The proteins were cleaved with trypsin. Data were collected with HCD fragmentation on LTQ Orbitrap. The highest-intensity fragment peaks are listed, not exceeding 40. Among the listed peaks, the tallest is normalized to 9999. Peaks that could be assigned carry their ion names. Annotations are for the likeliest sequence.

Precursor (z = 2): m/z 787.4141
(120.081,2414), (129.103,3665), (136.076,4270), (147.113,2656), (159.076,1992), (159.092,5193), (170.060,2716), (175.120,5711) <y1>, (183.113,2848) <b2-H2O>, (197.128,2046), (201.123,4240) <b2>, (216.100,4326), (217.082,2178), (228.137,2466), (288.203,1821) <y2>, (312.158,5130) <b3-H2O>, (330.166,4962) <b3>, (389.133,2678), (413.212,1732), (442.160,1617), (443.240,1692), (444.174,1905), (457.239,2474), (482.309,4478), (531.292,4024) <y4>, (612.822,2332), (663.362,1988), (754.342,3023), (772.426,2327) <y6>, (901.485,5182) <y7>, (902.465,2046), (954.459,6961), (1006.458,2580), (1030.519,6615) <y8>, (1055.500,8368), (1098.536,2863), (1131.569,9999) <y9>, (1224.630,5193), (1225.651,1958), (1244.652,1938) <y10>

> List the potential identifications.
ISELTEEQIDQLR [secure, 99%]

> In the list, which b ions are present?
b2 and b3.

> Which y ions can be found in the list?
y1, y2, y4, y6, y7, y8, y9 and y10.

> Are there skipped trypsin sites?
No site was missed.

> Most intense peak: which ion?
m/z 1131.569 represents y9, namely the last 9 residues (TEEQIDQLR), charge 1+.